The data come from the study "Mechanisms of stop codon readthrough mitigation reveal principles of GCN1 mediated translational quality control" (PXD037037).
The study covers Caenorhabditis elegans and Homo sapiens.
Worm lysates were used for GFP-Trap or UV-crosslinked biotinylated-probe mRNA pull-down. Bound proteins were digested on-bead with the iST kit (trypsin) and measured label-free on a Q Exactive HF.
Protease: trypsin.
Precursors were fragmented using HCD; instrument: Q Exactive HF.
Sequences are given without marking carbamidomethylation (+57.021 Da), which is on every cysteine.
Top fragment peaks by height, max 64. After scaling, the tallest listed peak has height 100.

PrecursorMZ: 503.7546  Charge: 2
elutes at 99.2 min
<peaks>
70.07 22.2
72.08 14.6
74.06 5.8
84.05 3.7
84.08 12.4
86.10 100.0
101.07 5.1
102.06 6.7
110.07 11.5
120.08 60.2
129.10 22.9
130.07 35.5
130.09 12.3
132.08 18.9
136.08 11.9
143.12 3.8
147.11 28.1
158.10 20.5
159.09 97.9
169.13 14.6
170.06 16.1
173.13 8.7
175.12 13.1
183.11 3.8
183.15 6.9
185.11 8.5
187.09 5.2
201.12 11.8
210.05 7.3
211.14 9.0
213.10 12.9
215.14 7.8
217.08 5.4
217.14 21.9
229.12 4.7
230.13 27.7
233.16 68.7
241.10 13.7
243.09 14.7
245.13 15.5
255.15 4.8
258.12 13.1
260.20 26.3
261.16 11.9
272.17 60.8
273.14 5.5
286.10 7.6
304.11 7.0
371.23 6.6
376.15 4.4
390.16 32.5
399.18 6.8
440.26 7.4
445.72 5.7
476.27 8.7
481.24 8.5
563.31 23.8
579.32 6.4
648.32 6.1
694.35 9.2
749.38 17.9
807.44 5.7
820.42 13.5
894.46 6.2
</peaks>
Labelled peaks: 147.11 (y1) | 260.20 (y2) | 476.27 (y4) | 563.31 (y5) | 749.38 (y6) | 820.42 (y7) | 258.12 (b2) | 129.10 (y1-H2O) | 130.09 (y1-NH3) | 371.23 (y3-H2O) | 230.13 (a2) | 286.10 (int SSE-H2O) | 304.11 (int SSE) | 84.05 (immonium E-H2O) | 84.08 (immonium K-NH3) | 86.10 (immonium L/I) | 102.06 (immonium E) | 159.09 (immonium W)
Plausible peptides:
  WAWSSEIK - 99%
Explained intensity: 40%
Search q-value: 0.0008
Protein's organism: Caenorhabditis elegans
Residues whose order the peaks leave open: S5-E6